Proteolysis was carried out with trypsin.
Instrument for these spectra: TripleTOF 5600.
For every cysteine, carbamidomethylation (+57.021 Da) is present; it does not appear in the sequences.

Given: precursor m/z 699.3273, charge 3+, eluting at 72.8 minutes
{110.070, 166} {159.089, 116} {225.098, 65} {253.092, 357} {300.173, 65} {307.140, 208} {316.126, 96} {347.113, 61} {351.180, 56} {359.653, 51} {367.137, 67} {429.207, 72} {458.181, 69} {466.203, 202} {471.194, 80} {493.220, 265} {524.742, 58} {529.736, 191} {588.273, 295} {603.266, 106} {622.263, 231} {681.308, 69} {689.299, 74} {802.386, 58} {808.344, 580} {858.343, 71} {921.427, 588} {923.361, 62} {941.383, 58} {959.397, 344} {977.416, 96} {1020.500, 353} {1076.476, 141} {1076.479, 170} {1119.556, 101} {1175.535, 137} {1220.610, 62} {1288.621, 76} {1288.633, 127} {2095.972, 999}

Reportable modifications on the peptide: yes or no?
Negative.

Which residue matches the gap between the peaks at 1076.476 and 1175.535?
With a residue mass of 99.068, valine (V) matches the gap of 99.059.

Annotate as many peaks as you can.
110.07 = imm(H), 159.09 = imm(W), 225.10 = a2, 253.09 = b2, 307.14 = y2, 316.13 = WE internal, 351.18 = HGGV internal, 359.65 = b7++, 367.14 = b4, 466.20 = b5, 493.22 = y3, 529.74 = b11-H2O++, 588.27 = b12++, 603.27 = b6, 622.26 = y4, 802.39 = b15++, 808.34 = y5, 858.34 = b9-H2O, 921.43 = y6, 959.40 = b10-H2O, 977.42 = b10, 1020.50 = y7, 1076.48 = b11, 1119.56 = y8, 1175.54 = b12, 1220.61 = y9, 1288.63 = b13, 2095.97 = parent

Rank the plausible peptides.
DHGGVHDGTTVVLWEWCK [almost certain]

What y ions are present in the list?
y2, y3, y4, y5, y6, y7, y8 and y9.

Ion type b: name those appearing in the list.
b2, b4, b5, b6, b7, b10, b11, b12, b13 and b15.